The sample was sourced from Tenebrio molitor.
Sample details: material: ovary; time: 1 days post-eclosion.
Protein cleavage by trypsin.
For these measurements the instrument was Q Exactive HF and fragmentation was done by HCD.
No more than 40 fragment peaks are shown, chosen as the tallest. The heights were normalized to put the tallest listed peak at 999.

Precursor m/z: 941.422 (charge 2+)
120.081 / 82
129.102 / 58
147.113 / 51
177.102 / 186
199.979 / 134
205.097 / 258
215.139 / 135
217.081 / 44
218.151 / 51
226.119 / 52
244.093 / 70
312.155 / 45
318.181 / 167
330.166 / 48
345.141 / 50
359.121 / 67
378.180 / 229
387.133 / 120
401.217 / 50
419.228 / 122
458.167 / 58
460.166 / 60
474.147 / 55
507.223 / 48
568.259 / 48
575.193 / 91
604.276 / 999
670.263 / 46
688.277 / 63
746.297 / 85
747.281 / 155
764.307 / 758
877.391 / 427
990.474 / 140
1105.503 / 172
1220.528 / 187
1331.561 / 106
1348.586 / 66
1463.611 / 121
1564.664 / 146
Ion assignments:
- 147.11: y1 +K
- 218.15: y2 +A
- 378.18: y3 +C(+57.02)
- 507.22: y4 +E
- 604.28: y5 +P
- 764.31: y6 +C(+57.02)
- 877.39: y7 +I
- 990.47: y8 +I
- 1105.50: y9 +D
- 1220.53: y10 +D
- 1348.59: y11 +Q
- 1463.61: y12 +D
- 1564.66: y13 +T
- 205.10: b2 +GF
- 318.18: b3 +I
- 419.23: b4 +T
- 129.10: y1-H2O
- 746.30: y6-H2O
- 747.28: y6-NH3
- 1331.56: y11-NH3
- 401.22: b4-H2O
- 177.10: a2
- 215.14: IT internal
- 217.08: TD internal
- 244.09: DQ internal
- 312.16: ITD-H2O internal
- 330.17: ITD internal
- 345.14: TDQ internal
- 359.12: DQD internal
- 387.13: C(+57.02)PE internal
- 458.17: PEC(+57.02)A internal
- 460.17: TDQD internal
- 474.15: DQDD internal
- 120.08: Imm-F
Peptide call: GFITDQDDIIC(+57.02)PEC(+57.02)AK (confident, 99%)
Formula: C79H124N20O29S2 | Calculated mass: 1880.8285 Da | Matched intensity: 93% | From protein: LIM zinc-binding domain-containing protein (GEV33_003168, A0A8J6LHY9) | Precursor neutral mass: 1880.829 Da